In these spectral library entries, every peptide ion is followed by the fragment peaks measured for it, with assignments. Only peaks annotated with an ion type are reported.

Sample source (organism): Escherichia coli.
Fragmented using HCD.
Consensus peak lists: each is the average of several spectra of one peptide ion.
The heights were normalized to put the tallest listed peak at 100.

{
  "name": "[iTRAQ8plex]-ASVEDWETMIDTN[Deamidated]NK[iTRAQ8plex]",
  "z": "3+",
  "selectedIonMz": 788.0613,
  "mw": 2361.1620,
  "masses": [102.056,104.054,159.093,205.102,229.120,233.097,305.212,376.249,451.319,463.282,562.353,565.362,680.391,691.396,781.440,806.423,896.466,992.500,1009.550,1121.549,1204.588,1222.598],
  "heights": [29,42,100,12,10,11,33,33,55,18,20,39,23,26,24,93,37,35,16,25,25,18],
  "ann": ["Imm-E","Imm-M","Imm-W","int TM-CO","int VE","int TM","tag ion","b1","y1","b2","b3","y2","y3","b4","y4","b5","y5","b6","y6","b7","b8-H2O","b8"]
}
Certainty: confident, 98%

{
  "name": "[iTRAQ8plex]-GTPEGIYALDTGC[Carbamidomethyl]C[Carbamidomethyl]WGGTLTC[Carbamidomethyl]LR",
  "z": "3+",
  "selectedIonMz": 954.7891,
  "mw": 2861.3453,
  "masses": [133.044,136.077,159.093,175.121,305.211,362.235,448.238,463.282,549.286,746.403,820.441,831.501,859.489,877.464,1063.542,1093.589,1321.705,1440.627,1441.628],
  "heights": [24,100,26,40,43,25,21,35,28,40,23,16,75,69,32,33,14,14,14],
  "ann": ["Imm-C(cam)","Imm-Y","Imm-W","y1","tag ion","b1","y3","b2","y4","b5","y7","a6","b6","y8","y9","b8","b10","y12","y12 13C"]
}
Certainty: confident, 99%